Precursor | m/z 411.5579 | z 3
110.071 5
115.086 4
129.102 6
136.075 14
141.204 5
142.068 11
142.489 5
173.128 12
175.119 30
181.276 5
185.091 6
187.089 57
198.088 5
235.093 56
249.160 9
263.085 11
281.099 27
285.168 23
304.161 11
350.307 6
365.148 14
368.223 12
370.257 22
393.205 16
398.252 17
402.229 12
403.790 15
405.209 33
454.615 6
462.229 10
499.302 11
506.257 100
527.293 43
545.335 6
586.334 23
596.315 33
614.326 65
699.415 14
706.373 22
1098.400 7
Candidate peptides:
1. RQLESITTER, probability 0.99
Modifications: none; Formula: C50H89N17O19; Calculated mass: 1231.6521 Da; Matched intensity: 55%; Backbone bonds with an ion: 8 of 9; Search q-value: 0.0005
Fragment matches:
175.119 y1
285.168 b2
304.161 y2
370.257 a3
398.252 b3
405.209 y3
499.302 a4
506.257 y4
527.293 b4
586.334 a5
596.315 b5-H2O
614.326 b5
706.373 y6

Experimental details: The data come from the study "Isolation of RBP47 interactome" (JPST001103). Taxon: Arabidopsis thaliana. The sample: material: leaf; extract: anti-GFP immunoprecipitate, on-bead tryptic digest. Peptides were produced with trypsin as the protease. Instrument | LTQ Orbitrap.